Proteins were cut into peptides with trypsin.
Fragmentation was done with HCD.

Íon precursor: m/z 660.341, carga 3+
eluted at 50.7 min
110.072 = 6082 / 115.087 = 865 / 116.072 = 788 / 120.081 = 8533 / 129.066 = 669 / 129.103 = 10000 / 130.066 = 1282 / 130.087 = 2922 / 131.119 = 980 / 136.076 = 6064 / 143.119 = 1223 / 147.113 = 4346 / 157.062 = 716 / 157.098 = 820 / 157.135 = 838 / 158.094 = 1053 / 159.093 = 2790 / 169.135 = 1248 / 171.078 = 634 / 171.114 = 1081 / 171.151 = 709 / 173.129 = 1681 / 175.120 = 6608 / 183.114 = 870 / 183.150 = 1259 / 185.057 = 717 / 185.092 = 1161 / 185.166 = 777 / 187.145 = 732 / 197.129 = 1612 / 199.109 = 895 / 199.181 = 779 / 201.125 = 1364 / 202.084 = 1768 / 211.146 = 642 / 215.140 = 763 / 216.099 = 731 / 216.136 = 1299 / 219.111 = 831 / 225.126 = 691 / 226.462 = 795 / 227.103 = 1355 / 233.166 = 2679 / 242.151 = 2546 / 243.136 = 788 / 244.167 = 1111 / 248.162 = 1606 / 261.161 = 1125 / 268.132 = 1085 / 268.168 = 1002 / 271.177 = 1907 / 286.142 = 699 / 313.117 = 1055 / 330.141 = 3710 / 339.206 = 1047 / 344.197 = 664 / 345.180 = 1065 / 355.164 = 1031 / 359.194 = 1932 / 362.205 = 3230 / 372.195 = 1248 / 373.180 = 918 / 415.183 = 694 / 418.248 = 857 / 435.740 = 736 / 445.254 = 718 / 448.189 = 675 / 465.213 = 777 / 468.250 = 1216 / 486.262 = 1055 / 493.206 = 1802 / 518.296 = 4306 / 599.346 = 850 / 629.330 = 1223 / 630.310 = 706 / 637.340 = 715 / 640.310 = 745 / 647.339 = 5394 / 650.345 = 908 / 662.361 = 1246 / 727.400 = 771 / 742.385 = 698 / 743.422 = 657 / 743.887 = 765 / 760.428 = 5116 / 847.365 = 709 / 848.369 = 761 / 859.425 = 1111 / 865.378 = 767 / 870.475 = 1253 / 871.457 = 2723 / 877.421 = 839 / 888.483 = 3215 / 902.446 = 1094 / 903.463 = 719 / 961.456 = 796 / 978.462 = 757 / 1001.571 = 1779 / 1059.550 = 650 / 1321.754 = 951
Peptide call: SNQYPSTSLIQIEGVNTK [confident, 99%]
Formula: C85H139N23O31
Monoisotopic mass: 1978.0007 Da
Intensity explained: 45%
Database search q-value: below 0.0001
Observed mass: 1978.001 Da
Stretches of unproven order: S1-N2, P5-S8, G14-V15
Ions assigned: 147.113 y1+, 248.162 y2+, 362.205 y3+, 518.296 y5+, 647.339 y6+, 760.428 y7+, 888.483 y8+, 1001.571 y9+, 202.084 b2+, 330.141 b3+, 493.206 b4+, 865.378 b8+, 978.462 b9+, 129.103 y1-H2O+, 130.087 y1-NH3+, 116.072 y2-NH3++, 344.197 y3-H2O+, 345.180 y3-NH3+, 629.330 y6-H2O+, 630.310 y6-NH3+, 870.475 y8-H2O+, 871.457 y8-NH3+, 435.740 y8-H2O++, 185.057 b2-NH3+, 313.117 b3-NH3+, 847.365 b8-H2O+, 465.213 a4+, 268.132 int. PST-H2O, 286.142 int. PST, 486.262 int. PSTSL, 599.346 int. PSTSLI, 136.076 imm(Y), 848.369 b8-H2O+ iso1